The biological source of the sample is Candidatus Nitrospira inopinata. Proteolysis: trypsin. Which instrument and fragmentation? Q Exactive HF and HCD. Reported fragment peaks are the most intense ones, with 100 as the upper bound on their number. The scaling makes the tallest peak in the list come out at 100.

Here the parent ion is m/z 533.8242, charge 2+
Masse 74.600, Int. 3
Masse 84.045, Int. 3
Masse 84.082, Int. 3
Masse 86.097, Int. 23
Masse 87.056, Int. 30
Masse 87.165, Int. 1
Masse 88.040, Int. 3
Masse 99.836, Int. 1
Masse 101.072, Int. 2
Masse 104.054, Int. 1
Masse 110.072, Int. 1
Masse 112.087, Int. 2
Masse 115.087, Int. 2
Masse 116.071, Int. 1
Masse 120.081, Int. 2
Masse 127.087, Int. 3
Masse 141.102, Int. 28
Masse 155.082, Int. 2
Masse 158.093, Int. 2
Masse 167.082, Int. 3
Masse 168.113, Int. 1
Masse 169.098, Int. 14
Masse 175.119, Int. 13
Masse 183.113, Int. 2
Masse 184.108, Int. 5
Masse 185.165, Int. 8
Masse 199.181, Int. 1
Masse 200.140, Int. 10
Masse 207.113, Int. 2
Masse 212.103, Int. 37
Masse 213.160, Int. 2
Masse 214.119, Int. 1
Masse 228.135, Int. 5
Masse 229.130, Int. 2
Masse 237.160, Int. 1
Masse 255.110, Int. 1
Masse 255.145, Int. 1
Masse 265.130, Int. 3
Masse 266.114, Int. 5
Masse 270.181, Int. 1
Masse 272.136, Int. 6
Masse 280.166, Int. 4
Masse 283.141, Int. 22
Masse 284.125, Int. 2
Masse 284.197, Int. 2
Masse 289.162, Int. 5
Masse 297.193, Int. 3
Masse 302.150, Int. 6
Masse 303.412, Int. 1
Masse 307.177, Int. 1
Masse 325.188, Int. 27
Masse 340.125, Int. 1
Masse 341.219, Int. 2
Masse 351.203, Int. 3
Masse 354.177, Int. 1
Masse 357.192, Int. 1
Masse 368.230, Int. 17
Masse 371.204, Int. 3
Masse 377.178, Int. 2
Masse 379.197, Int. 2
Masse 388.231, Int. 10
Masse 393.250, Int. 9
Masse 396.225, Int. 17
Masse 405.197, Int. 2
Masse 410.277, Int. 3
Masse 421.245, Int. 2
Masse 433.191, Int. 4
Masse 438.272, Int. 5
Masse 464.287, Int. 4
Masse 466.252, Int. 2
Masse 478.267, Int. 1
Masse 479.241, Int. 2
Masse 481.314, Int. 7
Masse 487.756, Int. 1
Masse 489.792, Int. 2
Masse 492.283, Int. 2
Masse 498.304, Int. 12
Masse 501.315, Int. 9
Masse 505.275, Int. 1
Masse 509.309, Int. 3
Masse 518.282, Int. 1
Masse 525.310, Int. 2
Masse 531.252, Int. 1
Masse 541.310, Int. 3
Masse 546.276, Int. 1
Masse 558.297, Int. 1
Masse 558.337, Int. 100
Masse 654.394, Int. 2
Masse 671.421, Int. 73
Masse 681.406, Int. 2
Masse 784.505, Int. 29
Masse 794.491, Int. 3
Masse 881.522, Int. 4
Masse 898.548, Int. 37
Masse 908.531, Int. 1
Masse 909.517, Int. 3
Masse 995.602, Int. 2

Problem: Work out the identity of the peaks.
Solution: y1 +R at 175.119, y2 +N at 289.162, y3 +V at 388.231, y4 +L at 501.315, y5 +G at 558.337, y6 +L at 671.421, y7 +L at 784.505, y8 +N at 898.548, y9 +P at 995.602, y9(2+) at 498.304, b2 +AP at 169.098, b3 +N at 283.141, b4 +L at 396.225, b5 +L at 509.309, y1-NH3 at 158.093, y2-NH3 at 272.136, y3-NH3 at 371.204, y5-NH3 at 541.310, y6-NH3 at 654.394, y8-NH3 at 881.522, y9-NH3(2+) at 489.792, b3-H2O at 265.130, b3-NH3 at 266.114, b4-NH3 at 379.197, b5-NH3 at 492.283, a2 at 141.102, a3 at 255.145, a4 at 368.230, a5 at 481.314, prec-NH3(2+) at 525.310, internal-PN-CO at 184.108, internal-LV-CO at 185.165, internal-NL-CO at 200.140, internal-PN at 212.103, internal-LV at 213.160, internal-VN at 214.119, internal-NL at 228.135, internal-GLV at 270.181, internal-LLG at 284.197, internal-PNL at 325.188, internal-NLL at 341.219, internal-PNLL at 438.272, immonium L/I at 86.097, immonium N at 87.056, immonium R-NH3 at 112.087

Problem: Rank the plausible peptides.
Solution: APNLLGLVNR [0.99]

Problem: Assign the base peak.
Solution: The peak at m/z 558.337 comes from y5, that is, the last 5 residues (GLVNR), charge 1+.

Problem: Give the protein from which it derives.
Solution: Cytochrome c domain-containing protein (NITINOP_3337, A0A0S4KW09), residues 181 to 190.